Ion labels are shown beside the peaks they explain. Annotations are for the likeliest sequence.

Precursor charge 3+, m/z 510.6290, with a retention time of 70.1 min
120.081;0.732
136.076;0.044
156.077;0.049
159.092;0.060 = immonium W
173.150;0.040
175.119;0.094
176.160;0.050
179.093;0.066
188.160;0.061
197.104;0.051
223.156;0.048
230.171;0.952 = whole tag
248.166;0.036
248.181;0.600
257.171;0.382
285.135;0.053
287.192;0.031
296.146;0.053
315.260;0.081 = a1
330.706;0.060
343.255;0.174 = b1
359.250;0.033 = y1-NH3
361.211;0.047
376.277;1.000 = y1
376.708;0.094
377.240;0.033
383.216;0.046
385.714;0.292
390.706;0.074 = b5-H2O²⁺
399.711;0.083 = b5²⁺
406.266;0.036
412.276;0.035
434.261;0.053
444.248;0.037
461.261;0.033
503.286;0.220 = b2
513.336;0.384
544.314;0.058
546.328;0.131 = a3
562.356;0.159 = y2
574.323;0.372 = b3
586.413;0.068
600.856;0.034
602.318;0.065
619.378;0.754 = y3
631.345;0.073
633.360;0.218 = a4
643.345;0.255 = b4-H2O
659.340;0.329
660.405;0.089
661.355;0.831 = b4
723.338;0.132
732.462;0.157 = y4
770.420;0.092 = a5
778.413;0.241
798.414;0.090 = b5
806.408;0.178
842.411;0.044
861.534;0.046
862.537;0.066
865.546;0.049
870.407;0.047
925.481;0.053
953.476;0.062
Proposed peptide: (tmt)-IC(cam)ASHIGWK(tmt) (firm, 99%)
Molecular formula: C64[13C]8H114N16[15N]2O16S; Precursor mass error: +4.0 ppm; Intensity explained: 53%; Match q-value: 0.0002; Protein's organism: Mus musculus; Observed mass: 1528.865 Da; Order taken from the database: none

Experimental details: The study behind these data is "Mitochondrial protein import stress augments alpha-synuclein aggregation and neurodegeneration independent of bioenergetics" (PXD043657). The sample was prepared from Mus musculus. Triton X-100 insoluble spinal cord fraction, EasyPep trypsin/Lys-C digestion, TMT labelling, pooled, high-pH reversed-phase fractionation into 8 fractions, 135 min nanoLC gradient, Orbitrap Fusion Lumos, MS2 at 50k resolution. Digest: trypsin. MS used: Orbitrap Fusion Lumos.